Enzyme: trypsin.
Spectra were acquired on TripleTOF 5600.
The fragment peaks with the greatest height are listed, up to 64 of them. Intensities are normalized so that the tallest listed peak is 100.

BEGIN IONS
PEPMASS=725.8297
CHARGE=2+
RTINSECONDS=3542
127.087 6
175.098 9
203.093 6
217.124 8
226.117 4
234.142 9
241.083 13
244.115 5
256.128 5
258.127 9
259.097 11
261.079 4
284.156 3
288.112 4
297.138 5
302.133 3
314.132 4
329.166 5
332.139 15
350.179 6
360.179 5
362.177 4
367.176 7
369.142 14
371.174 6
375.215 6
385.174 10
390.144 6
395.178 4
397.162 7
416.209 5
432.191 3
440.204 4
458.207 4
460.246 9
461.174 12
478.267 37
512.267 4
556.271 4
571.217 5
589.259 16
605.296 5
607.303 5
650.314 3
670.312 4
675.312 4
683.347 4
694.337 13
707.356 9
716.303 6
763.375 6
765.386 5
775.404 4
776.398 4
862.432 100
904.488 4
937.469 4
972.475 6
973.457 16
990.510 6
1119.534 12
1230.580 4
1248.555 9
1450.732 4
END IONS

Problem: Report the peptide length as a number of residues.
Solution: Peptide length = 13 residues.

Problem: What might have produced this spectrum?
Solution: AMEEQPASEPFSK [0.99]

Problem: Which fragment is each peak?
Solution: int QP 226.117 | y2 234.142 | int PAS 256.128 | int PASE 385.174 | b4 461.174 | y4 478.267 | b5-H2O 571.217 | y5 607.303 | y6 694.337 | y7 765.386 | y8 862.432 | y9-H2O 972.475 | y9-NH3 973.457 | y10 1119.534 | y11-H2O 1230.580 | y11 1248.555

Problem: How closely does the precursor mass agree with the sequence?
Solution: Expected m/z 725.8296; deviation +0.2 ppm.